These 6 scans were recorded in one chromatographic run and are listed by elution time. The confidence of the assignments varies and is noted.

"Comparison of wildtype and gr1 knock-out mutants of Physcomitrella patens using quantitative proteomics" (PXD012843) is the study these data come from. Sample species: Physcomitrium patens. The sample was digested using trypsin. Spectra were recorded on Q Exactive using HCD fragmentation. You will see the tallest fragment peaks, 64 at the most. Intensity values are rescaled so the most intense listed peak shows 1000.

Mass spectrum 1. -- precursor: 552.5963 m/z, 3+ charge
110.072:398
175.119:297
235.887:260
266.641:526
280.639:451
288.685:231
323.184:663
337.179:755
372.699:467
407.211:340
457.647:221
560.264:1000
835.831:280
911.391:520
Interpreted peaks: 175.119 y1+ +R, 911.391 y8+, 560.264 b4+, 280.639 b4++, 337.179 b5++ +I, 372.699 b6++ +A, 407.211 b7-H2O++, 110.072 H immonium
Interpretation: HREHIASYGEGNER as its M+1 isotope
ID confidence: highly likely, 85%
Molecular formula: C68H103N25O24
Matched intensity: 66%
Bonds covered: 4 of 13
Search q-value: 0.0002
Measured neutral mass: 1654.767 Da (M+1 peak)
Order not shown by the fragments: H1-H4, S7-E13

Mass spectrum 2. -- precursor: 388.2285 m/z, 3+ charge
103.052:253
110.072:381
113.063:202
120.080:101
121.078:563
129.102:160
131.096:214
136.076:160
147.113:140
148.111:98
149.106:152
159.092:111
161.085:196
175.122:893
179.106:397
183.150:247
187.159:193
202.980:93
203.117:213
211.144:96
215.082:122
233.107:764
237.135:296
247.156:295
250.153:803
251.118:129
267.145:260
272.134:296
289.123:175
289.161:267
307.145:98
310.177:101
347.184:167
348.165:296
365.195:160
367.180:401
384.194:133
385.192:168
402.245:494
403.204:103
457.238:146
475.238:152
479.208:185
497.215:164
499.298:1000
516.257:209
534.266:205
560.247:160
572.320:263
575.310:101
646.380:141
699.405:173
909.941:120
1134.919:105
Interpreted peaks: 175.122 y1+ +R, 289.161 y2+ +N, 402.245 y3+ +I, 499.298 y4+ +P, 250.153 y4++, 699.405 y6+ +SL, 365.195 b3+ +QVH, 272.134 y2-NH3+, 347.184 b3-H2O+, 348.165 b3-NH3+, 534.266 b5-NH3+, 267.145 b5-H2O++, 183.150 internal LP-CO, 211.144 internal LP, 237.135 internal VH, 110.072 H immonium
Interpretation: QVHVSLPINR
ID confidence: almost certain, 99%
Molecular formula: C51H87N17O14
Matched intensity: 45%
Bonds covered: 6 of 9
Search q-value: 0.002
Measured neutral mass: 1161.664 Da
Order not shown by the fragments: Q1-H3, S5-L6

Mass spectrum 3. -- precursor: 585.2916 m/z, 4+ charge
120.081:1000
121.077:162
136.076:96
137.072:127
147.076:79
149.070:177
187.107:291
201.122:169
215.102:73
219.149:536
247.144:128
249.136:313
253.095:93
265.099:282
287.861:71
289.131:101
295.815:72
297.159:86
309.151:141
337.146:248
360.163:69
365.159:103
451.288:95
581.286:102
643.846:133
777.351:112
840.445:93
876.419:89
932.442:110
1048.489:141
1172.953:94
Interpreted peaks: 777.351 y6+, 876.419 y7+ +V, 1048.489 y9+ +GD, 581.286 y10++ +L, 247.144 b2+ +FV, 219.149 a2+, 120.081 F immonium
Interpretation: FVDISKEDLELGDVDEEKEK as its M+1 isotope
ID confidence: highly likely, 90%
Molecular formula: C101H161N23O40
Matched intensity: 39%
Bonds covered: 5 of 19
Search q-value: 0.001
Measured neutral mass: 2337.137 Da (M+1 peak)
Order not shown by the fragments: F1-V2, D3-E10, G12-D13, D15-K20

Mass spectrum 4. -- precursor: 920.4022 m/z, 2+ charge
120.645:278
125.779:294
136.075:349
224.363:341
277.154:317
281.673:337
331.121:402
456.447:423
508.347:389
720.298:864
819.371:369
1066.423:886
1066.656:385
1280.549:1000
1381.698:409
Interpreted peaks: 720.298 y6+, 819.371 y7+ +V, 1066.423 y9+ +SC[+57.0215], 1280.549 y11+ +TI, 331.121 b4+
Interpretation: DSGADITISC[+57.0215]VPMDDSR as its M+1 isotope
ID confidence: highly likely, 90%
Molecular formula: C72H119N21O31S2
Matched intensity: 50%
Bonds covered: 5 of 16
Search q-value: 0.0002
Measured neutral mass: 1838.790 Da (M+1 peak)
Order not shown by the fragments: D1-A4, D5-I6, T7-I8, S9-C10, P12-R17

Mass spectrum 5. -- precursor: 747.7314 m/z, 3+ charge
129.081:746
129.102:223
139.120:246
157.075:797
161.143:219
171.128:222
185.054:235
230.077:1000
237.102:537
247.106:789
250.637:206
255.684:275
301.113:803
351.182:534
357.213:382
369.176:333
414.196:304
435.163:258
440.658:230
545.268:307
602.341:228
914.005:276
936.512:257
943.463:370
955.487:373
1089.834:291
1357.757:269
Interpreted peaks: 943.463 y8+, 914.005 y16++, 230.077 b2+ +DN, 301.113 b3+ +A, 414.196 b4+ +I, 129.102 y1-H2O+
Interpretation: DNAILNTVVTQKPILDDDQK as its M+1 isotope
ID confidence: about even, 60%
Measured neutral mass: 2240.172 Da (M+1 peak)

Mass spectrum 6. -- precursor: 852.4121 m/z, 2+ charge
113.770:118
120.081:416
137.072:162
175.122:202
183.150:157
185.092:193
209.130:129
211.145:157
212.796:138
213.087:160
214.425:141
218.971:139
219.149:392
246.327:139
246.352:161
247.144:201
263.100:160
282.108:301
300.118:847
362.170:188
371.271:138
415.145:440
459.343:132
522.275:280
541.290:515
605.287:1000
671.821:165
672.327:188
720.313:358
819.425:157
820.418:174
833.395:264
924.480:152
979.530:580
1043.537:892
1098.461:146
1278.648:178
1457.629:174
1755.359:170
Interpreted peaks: 175.122 y1+ +R, 605.287 y4+ +PM[+15.9949]W, 720.313 y5+ +D, 833.395 y6+ +L, 1043.537 y8+ +PI, 522.275 y8++, 671.821 y11++ +PSD, 247.144 b2+ +VF, 362.170 b3+ +D, 541.290 y4-CH4SO+, 979.530 y8-CH4SO+, 1278.648 y11-CH4SO+, 219.149 a2+, 183.150 internal PI-CO, 185.092 internal PS, 211.145 internal PI, 213.087 internal DP, 263.100 internal FD, 282.108 internal DPS-H2O, 300.118 internal DPS, 415.145 internal DPSD, 120.081 F immonium, 672.327 y11++ isotope
Interpretation: VFDPSDPILDPM[+15.9949]WR
ID confidence: almost certain, 99%
Molecular formula: C78H114N18O23S
Matched intensity: 78%
Bonds covered: 7 of 13
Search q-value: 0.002
Measured neutral mass: 1702.810 Da
Order not shown by the fragments: V1-F2, P4-D6, P7-I8, P11-W13